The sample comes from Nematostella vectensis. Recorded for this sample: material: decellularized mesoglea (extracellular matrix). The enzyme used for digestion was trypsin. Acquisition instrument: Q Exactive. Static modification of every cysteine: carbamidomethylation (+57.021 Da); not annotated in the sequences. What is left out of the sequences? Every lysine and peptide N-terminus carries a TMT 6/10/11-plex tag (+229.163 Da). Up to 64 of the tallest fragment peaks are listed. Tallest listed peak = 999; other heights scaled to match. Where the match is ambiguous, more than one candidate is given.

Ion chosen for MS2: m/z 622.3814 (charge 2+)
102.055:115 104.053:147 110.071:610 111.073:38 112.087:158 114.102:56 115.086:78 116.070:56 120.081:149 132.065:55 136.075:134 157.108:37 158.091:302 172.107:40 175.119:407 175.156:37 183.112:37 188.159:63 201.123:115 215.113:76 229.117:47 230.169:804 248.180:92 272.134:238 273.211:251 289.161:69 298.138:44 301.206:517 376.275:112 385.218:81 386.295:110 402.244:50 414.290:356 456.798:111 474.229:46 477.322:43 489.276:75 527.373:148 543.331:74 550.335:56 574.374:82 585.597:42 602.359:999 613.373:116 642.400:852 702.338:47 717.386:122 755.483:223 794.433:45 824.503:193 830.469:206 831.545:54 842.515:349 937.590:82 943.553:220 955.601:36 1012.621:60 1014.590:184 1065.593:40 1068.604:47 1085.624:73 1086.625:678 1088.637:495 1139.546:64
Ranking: {"AIIDLSIGGR": "confident"}
PTMs: only the fixed ones | Molecular formula: C52[13C]4H99N14[15N]O16 | Calculated mass: 1242.7499 Da | Precursor mass error: -1.3 ppm | Explained intensity: 65% | Backbone bonds with an ion: 9 of 9 | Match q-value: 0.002 | Organism: Nematostella vectensis | Precursor neutral mass: 1242.748 Da | Specificity: one end was not made by the enzyme | Order taken from the database: none
Identified fragments:
immonium R-NH3 112.087
y1-H2O 157.108
y1-NH3 158.091
y1 175.119
LS-H2O internal 183.112
LS internal 201.123
y2-NH3 215.113
ID internal 229.117
cleaved tag 230.169
y3-NH3 272.134
a1 273.211
y3 289.161
b1 301.206
y4-NH3 385.218
a2 386.295
y4 402.244
b2 414.290
y5 489.276
b3 527.373
y6 602.359
p-H2O²⁺ 613.373
b4 642.400
y7 717.386
b5 755.483
b6-H2O 824.503
y8 830.469
b6 842.515
b7-H2O 937.590
y9 943.553
b7 955.601
b8 1012.621